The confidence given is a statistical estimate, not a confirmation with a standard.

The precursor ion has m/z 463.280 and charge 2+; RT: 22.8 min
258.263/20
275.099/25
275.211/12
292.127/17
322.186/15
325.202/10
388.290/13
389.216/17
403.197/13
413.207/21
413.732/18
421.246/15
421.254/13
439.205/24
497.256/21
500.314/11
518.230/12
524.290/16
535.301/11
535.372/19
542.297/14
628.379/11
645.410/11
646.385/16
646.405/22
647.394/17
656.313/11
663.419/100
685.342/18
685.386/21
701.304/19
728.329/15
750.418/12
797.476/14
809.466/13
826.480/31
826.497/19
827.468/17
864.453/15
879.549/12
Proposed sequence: VYQFIKK [highly likely, 95%]
Chemical formula: C46H72N10O10
Calculated mass: 924.5433 Da
From protein: T9SS C-terminal target domain-containing protein (D1632_14110, A0A3M7L9R1)
Protein positions: 618-624
Measured neutral mass: 924.545 Da
Identified fragments: 275.21 -> y2, 388.29 -> y3, 389.22 -> internal QFI, 646.39 -> y5-NH3, 663.42 -> y5, 809.47 -> y6-NH3, 826.48 -> y6

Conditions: Sampled organism(s): Chryseobacterium nematophagum. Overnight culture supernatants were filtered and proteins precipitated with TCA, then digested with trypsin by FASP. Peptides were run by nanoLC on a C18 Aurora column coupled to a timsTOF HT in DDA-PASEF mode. Recorded for this sample: material: culture supernatant (secreted proteins); genotype: wild type; time: overnight culture; extract: TCA precipitation. The sample was digested using trypsin. Acquisition instrument: timsTOF HT.